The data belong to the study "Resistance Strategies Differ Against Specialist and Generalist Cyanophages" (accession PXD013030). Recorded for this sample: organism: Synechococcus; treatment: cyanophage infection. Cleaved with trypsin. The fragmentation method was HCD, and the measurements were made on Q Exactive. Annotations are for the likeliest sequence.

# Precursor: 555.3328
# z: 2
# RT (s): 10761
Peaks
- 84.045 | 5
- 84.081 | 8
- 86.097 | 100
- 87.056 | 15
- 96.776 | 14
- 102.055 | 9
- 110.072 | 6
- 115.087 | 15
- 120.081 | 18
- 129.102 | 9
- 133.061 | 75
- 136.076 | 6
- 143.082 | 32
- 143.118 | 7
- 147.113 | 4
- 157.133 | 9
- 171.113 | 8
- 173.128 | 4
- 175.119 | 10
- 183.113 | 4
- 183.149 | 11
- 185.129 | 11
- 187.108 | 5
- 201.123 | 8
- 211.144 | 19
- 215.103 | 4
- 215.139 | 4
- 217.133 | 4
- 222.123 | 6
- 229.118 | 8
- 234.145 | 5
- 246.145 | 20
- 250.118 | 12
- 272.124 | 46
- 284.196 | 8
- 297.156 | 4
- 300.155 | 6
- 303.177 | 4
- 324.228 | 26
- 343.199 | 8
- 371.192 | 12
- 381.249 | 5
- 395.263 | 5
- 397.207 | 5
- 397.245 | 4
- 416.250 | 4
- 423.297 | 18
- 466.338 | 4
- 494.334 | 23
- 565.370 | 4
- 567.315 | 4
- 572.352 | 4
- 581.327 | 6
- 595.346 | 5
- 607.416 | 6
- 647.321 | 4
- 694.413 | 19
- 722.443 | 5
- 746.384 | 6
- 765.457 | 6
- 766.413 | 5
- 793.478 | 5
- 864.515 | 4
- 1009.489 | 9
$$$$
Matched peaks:
mz,ion
133.061,y1
246.145,y2
416.250,y4
143.082,b2
272.124,b3
371.192,b4
581.327,b6
694.413,b7
793.478,b8
864.515,b9
229.118,y2-NH3
300.155,y3-NH3
722.443,y7-NH3
115.087,a2
343.199,a4
143.118,int(VA-CO)
157.133,int(AI-CO)
171.113,int(VA)
183.149,int(PL-CO)
185.129,int(AI)
211.144,int(PL)
284.196,int(IVA)
324.228,int(PLI)
397.207,int(AEVP)
423.297,int(VPLI)
494.334,int(PLIVA)
607.416,int(PLIVAI)
84.045,immonium E-H2O
86.097,immonium L/I
87.056,immonium N
102.055,immonium E
First choice: AAEVPLIVAIN - 0.95
Mods: none
Error: +1.7 ppm
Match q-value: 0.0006
Measured neutral mass: 1108.651 Da
Termini: one end was not made by the enzyme
Order not fixed by the main ion series: P5-L6